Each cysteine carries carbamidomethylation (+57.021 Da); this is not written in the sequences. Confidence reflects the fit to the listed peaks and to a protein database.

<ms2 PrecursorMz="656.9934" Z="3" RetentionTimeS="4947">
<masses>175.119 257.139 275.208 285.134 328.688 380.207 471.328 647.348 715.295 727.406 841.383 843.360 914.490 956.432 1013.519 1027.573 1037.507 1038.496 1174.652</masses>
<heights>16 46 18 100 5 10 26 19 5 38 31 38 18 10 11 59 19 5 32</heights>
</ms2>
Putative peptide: QRAEDDQLGTQAPLAAER
ID confidence: probable, 90%
PTMs: none; Formula: C80H133N27O31; Theoretical neutral mass: 1967.9661 Da; Error: -3.9 ppm; Matched intensity: 24%; Bonds covered: 6 of 17; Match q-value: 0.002; Protein match: Uncharacterized protein (PP_4582, Q88E84); Position in protein: 125-142; Protein's organism: Pseudomonas putida; Precursor neutral mass: 1967.958 Da; Order taken from the database: Q1-D6, G9-Q11, P13-E17
What each peak is: 175.119 (y1) | 328.688 (y6++) | 715.295 (b6) | 727.406 (y7) | 843.360 (b7) | 956.432 (b8) | 1013.519 (y10)

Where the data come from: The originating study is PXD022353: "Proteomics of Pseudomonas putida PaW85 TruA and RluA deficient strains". The material is from Pseudomonas putida KT2440. Recorded for this sample: strain: PaW85 (KT2440 isogenic); material: whole cells; genotype: rluA deletion; medium: M9 glucose + casamino acids; time: mid-log phase. The proteins had been digested by trypsin. Acquisition was done on LTQ Orbitrap XL.